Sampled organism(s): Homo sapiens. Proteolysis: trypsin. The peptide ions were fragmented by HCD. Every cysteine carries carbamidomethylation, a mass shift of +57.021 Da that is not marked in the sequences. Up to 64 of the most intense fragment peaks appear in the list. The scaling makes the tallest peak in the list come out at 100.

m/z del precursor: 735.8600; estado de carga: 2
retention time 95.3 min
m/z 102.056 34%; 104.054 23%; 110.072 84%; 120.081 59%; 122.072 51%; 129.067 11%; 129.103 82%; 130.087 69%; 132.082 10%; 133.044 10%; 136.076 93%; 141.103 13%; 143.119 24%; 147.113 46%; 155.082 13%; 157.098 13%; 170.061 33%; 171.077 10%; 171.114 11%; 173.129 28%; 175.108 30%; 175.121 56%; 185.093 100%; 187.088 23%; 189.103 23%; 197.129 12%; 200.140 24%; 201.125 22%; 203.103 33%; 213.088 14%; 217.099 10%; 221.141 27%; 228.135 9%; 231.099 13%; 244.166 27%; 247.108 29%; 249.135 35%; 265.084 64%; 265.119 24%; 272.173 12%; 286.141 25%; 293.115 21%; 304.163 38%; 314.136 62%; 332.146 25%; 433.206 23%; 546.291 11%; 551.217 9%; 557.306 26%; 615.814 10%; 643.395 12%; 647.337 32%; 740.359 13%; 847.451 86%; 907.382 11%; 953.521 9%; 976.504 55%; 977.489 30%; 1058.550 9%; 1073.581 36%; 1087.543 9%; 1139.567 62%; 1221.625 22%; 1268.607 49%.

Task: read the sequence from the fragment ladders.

Since the precursor at m/z 735.8600 has charge 2+, its neutral mass is 1469.705 Da.

y series read C-terminus first; origin at water plus a proton (19.018):
y1 175.121: +156.103 = R
y2 304.163: +129.042 = E
y3 433.206: +129.043 = E
y4 546.291: +113.085 = L/I
y5 647.337: +101.046 = T
y7 847.451: +200.114 = a mass that would fit L/I + S, or T + V
y8 976.504: +129.053 = maybe E
y9 1139.567: +163.063 = Y
y10 1268.607: +129.040 = E
From the last y ion to the intact peptide (MH+): 202.11 = maybe T + T

For the b series, read from the N-terminus and start from a proton (1.007):
b2 203.103: +202.096 = a mass that would fit A + M, or T + T
b3 332.146: +129.043 = E

That gives <gap 202.096>EY<gap 129.053><gap 200.114>TLEER; these steps do not settle the rest. L = Leu or Ile.

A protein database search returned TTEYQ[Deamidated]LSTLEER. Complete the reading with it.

202.096: TT, 202.095 by calculation
129.053: Q[Deamidated], 129.043 by calculation
200.114: LS, 200.116 by calculation
The whole peptide comes to 1469.689 Da, against 1469.705 measured.

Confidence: good, 90%
Peaks accounted for:
- b2-H2O, 185.093
- imm Y, 136.076
- y7, 847.451
- y9, 1139.567
- b3-H2O, 314.136
- y1, 175.121
- y8, 976.504
- y10, 1268.607
- y2, 304.163
- imm E, 102.056
- b2, 203.103
- y5, 647.337
- a2, 175.108
- b3, 332.146
- y3, 433.206
- y4, 546.291